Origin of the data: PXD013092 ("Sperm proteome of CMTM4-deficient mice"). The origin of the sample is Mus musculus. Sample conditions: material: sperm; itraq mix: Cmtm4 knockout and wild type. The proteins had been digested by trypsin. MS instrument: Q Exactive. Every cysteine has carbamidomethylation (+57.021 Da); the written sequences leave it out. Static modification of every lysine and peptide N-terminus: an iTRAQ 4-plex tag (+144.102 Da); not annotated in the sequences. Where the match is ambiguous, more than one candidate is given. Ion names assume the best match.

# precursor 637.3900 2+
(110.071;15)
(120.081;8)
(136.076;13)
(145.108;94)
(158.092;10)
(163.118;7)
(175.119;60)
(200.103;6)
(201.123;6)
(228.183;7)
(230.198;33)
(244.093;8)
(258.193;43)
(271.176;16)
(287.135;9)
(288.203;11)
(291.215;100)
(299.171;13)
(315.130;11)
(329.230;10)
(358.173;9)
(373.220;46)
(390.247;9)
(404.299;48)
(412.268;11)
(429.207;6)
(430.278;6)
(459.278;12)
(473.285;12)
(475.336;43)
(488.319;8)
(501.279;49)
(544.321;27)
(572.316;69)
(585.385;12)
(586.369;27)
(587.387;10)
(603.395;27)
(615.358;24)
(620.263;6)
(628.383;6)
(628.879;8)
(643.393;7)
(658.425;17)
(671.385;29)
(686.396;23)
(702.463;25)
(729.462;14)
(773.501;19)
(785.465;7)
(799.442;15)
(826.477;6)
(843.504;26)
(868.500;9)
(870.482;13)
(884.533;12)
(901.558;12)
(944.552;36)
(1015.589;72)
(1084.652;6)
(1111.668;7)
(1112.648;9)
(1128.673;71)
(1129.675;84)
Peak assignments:
whole tag: 145.108
int. QA: 200.103
a1: 230.198
int. DQ: 244.093
b1: 258.193
y1: 291.215
int. QAV: 299.171
int. DQA: 315.130
b2: 373.220
y2: 404.299
a3: 473.285
y3: 475.336
b3: 501.279
a4: 544.321
b4: 572.316
y4-H2O: 585.385
y4-NH3: 586.369
y4: 603.395
precursor-H2O 2+: 628.383
precursor-NH3 2+: 628.879
a5: 643.393
b5: 671.385
y5: 702.463
y6: 773.501
b6: 799.442
b7: 870.482
y7-NH3: 884.533
y7: 901.558
Best candidate: LDQAVQALK
How sure: almost certain
Modified residues: only the fixed ones
Formula: C51[13C]6H100N14[15N]2O16
Error: +0.7 ppm
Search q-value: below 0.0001
Protein: Patched domain-containing protein 3 (Ptchd3, Q0EEE2)
Position in protein: 188-196
Species: Mus musculus
Observed mass: 1272.765 Da
Order not shown by the fragments: none